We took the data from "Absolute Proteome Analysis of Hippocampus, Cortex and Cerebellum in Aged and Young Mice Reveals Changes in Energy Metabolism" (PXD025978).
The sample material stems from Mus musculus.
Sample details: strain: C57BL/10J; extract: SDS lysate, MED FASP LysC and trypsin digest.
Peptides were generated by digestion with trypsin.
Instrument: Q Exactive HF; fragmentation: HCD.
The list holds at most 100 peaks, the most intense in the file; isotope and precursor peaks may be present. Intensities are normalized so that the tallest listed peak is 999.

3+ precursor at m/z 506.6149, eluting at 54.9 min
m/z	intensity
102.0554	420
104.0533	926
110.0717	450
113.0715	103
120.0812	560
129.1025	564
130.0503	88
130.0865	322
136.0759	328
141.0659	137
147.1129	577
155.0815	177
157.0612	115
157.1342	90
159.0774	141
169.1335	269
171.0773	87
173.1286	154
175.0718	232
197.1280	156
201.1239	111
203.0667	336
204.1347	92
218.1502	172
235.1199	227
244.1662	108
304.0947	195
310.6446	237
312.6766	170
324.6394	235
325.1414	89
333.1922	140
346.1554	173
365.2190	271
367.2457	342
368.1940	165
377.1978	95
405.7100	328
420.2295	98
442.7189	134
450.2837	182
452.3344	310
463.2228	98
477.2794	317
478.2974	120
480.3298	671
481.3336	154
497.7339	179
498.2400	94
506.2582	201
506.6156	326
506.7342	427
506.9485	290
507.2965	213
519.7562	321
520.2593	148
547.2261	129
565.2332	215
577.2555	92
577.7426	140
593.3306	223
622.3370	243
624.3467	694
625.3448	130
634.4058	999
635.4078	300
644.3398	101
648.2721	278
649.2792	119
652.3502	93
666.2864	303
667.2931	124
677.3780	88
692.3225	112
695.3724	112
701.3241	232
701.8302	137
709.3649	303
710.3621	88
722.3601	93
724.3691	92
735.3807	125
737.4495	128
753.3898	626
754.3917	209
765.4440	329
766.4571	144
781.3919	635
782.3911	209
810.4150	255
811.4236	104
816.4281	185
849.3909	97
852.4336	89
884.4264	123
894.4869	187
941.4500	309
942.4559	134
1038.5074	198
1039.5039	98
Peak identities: b6+ (634.41), M immonium (104.05), y5+ (624.35), b4+ (480.33), y6+ (753.39), y1+ (147.11), y1-H2O+ (129.10), F immonium (120.08), E immonium (102.06), b3+ (367.25), b7+ (765.44), precursor+++ (506.62), y1-NH3+ (130.09), y9++ (519.76), y4+ (477.28), a4+ (452.33), y8+ (941.45), b6+ iso1 (635.41), precursor+++ iso1 (506.95), y6+ iso1 (754.39), y9+ (1038.51), b8+ (894.49), y5++ (312.68), y6-H2O++ (368.19), b4+ iso1 (481.33), y9++ iso1 (520.26), y8+ iso1 (942.46), y7++ (442.72), y5+ iso1 (625.34), a7+ (737.45), y6-H2O+ (735.38), y7+ (884.43), y9+ iso1 (1039.50), y6++ (377.20)
Ranked matches:
1. RPIIPGMEFSRSK, 99%
Precursor mass error: +2.9 ppm
Cleavages seen: 8 of 12
Residues whose order the peaks leave open: R1-I3, S10-S12
Probable co-eluting peptide: HPESNTAGMDIFAK, charge 3, m/z 506.57; its peaks: y2+ (218.15), b2+ (235.12), y3+ (365.22), b5+ (565.23), y5+ (593.33), b6+ (666.29), y6+ (724.37), y7+ (781.39), y8+ (852.43)